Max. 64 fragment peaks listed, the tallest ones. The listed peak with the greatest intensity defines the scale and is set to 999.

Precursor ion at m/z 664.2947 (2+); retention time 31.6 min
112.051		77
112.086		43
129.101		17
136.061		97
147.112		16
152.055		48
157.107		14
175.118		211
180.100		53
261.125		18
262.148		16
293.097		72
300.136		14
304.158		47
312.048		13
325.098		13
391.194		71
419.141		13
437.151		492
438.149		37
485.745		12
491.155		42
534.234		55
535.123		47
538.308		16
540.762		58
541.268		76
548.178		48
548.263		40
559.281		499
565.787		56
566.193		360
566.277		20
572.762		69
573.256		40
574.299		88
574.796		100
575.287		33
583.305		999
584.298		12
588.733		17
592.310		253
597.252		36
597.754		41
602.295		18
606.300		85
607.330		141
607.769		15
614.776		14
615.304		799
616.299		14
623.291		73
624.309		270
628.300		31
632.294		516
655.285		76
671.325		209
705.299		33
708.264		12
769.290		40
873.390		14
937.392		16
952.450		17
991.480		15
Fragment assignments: 615.304 -> prec-H3PO4 2+, 632.294 -> prec-CH4SO 2+, 559.281 -> y5, 175.118 -> y1, 671.325 -> b6-H3PO4, 541.268 -> y5-H2O, 655.285 -> prec-H2O 2+, 391.194 -> y3, 534.234 -> y9 2+, 304.158 -> y2, 112.086 -> immonium R-NH3, 628.300 -> y6-H3PO4, 261.125 -> b2, 538.308 -> b5-CH4SO, 937.392 -> b8, 300.136 -> b3-H2O, 873.390 -> b8-CH4SO, 157.107 -> y1-H2O, 708.264 -> y6-H2O, 584.298 -> b5-H2O
Candidate peptides:
1. LM(ox)GQRS(ph)PASER	confident, 99%
Elemental formula: C49H87N18O21PS | Calculated mass: 1326.5752 Da | Share of listed intensity explained: 40% | Observed mass: 1326.575 Da | Residues whose order the peaks leave open: L1-M2, G3-S6, P7-A8

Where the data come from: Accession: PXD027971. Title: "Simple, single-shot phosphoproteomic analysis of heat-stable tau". Species listed for the study: Macaca mulatta and Rattus norvegicus. Experimental condition: material: dorsolateral prefrontal cortex; time: 25.3 years of age; age group: aged; extract: heat-stable fraction, TiO2 phosphopeptide enrichment. The protease here was trypsin. Which instrument? Q Exactive.